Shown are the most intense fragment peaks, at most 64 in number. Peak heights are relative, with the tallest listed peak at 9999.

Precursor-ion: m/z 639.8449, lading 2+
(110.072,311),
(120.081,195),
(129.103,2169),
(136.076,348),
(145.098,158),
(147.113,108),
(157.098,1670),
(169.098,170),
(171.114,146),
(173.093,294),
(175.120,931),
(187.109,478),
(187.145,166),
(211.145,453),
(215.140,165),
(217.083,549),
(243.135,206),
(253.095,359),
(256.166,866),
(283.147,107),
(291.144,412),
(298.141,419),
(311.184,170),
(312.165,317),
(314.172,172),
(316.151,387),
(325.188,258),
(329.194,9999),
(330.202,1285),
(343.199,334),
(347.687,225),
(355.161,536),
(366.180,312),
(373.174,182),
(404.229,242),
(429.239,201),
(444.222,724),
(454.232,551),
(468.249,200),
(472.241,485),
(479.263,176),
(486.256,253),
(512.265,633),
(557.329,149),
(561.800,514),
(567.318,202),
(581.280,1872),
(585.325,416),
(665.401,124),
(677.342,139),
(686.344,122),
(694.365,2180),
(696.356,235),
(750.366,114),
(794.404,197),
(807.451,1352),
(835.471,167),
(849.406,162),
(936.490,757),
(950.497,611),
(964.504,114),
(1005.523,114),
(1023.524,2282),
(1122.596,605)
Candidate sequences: {"GVVSEIIHDPGR": 0.99}
Modifications: none
Molecular formula: C55H91N17O18
Theoretical neutral mass: 1277.6728 Da
Share of listed intensity explained: 85%
Bonds covered: 9 of 11
Neutral mass: 1277.675 Da
Ion assignments: 110.072: Imm-H, 129.103: a2, 157.098: b2, 169.098: int(VS-H2O), 175.120: y1, 187.109: int(VS), 215.140: int(EI-CO), 217.083: int(SE), 243.135: int(EI), 253.095: int(HD), 256.166: b3, 298.141: int(VSE-H2O), 311.184: y3-H2O, 312.165: y3-NH3, 316.151: int(VSE), 325.188: b4-H2O, 329.194: y3, 343.199: b4, 347.687: y6^2+, 366.180: int(IHD), 404.229: y7^2+, 429.239: int(VSEI), 444.222: y4, 454.232: b5-H2O, 472.241: b5, 479.263: int(IIHD), 512.265: y9^2+, 557.329: a6, 561.800: y10^2+, 567.318: b6-H2O, 581.280: y5, 585.325: b6, 677.342: y6-NH3, 694.365: y6, 807.451: y7, 835.471: b8, 936.490: y8, 950.497: b9, 1005.523: y9-H2O, 1023.524: y9, 1122.596: y10

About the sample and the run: The proteins were cleaved with trypsin. The method of fragmentation was HCD.